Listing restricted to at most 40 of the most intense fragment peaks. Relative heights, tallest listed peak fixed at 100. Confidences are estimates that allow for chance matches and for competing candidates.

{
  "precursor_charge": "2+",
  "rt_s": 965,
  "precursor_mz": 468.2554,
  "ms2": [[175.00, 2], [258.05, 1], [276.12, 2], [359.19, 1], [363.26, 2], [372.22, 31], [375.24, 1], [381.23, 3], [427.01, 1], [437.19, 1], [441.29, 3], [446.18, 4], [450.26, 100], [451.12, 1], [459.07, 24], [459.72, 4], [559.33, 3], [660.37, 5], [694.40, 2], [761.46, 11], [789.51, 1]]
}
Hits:
1) SSTTLAVEK 0.99
Cleavages seen: 4 of 8; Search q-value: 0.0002; Residues the ladder does not order: V7-K9
Fragment matches:
y3: 375.24
y4: 446.18
y5: 559.33
y7: 761.46
y7++: 381.23
y7-H2O++: 372.22
b4-H2O: 359.19
precursor-H2O++: 459.07

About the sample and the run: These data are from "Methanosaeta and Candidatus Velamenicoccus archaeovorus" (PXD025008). Sample details: run type: fraction series; organism: Methanosaeta and Candidatus Velamenicoccus archaeovorus (enrichment culture); material: cells; medium: methanogenic medium with limonene as carbon source; extract: 10 000 S pellet (10kS cells); fraction: gel slice 01. Proteins were proteolysed with trypsin. MS instrument: LTQ Orbitrap Velos | fragmentation: CID. Expect fragment mass errors of up to 0.5 m/z.